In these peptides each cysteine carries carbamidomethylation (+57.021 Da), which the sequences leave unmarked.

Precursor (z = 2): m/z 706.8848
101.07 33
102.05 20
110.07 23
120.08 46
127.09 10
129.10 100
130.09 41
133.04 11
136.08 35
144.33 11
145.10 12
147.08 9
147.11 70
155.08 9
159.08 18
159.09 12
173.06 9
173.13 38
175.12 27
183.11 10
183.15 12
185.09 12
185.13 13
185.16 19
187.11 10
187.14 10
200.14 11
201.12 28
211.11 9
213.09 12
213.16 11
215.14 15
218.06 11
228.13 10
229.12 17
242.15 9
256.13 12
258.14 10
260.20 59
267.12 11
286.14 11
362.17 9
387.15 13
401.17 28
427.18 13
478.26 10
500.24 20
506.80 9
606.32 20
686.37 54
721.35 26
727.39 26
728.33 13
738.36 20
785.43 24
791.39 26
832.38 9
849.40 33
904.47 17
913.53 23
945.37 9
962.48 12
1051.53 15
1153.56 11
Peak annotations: [(129.10, "y1-H2O"), (130.09, "y1-NH3"), (147.11, "y1"), (173.06, "b2"), (258.14, "a3"), (260.20, "y2"), (286.14, "b3"), (401.17, "b4"), (427.18, "int. PDVD"), (500.24, "b5"), (506.80, "y9++"), (686.37, "y6"), (727.39, "b7"), (785.43, "y7"), (913.53, "y8"), (1153.56, "b11")]
Top hit: GDIDVKVPDVDIK (very high, 99%)
Modifications: none; Error: -0.6 ppm; Cleavages seen: 8 of 12; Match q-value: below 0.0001; Observed mass: 1411.755 Da

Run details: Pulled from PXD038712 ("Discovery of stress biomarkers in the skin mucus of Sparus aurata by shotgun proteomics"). This sample is of Sparus aurata origin. Sample conditions: material: skin mucus; treatment: hypoxia. Proteolysis: trypsin. The mass spectrometer used for acquisition was Q Exactive.